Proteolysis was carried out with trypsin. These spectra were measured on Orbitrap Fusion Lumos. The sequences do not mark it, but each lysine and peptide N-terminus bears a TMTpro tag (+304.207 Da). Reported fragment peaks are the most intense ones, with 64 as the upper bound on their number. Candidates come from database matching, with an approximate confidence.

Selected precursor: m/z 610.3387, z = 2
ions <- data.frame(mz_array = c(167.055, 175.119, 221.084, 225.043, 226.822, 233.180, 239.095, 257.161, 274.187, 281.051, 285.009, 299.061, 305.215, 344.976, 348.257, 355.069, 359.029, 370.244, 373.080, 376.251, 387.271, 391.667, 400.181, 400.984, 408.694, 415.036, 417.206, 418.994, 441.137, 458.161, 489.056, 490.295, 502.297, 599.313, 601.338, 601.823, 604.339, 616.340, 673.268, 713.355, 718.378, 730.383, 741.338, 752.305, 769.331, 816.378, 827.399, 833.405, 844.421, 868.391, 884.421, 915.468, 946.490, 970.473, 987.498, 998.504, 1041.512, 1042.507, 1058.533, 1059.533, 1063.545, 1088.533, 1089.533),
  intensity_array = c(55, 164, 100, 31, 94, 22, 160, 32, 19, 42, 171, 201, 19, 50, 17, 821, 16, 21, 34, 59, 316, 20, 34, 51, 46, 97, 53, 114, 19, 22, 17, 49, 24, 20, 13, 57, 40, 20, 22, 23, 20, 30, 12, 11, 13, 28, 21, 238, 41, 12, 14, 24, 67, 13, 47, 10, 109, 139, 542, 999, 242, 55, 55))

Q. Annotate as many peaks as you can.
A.
y1 +R: 175.119
y2 +V: 274.187
y3 +L: 387.271
y4 +D: 502.297
y5 +N: 616.340
y6 +N: 730.383
y7 +N: 844.421
b1 +A: 376.251
b2 +N: 490.295
b3 +N: 604.339
b4 +N: 718.378
b5 +D: 833.405
b6 +L: 946.490
y2-NH3: 257.161
y3-NH3: 370.244
y5-NH3: 599.313
y6-NH3: 713.355
y7-NH3: 827.399
b5-NH3: 816.378
a1: 348.257
precursor-H2O++: 601.338
precursor-NH3++: 601.823
int. NNND: 458.161
intact tag: 305.215

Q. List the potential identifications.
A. ANNNDLVR (confidence 99%)

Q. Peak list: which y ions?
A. y1, y2, y3, y4, y5, y6 and y7.

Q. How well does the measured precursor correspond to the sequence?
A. The calculated m/z comes out at 610.3393, for an error of -1.1 ppm.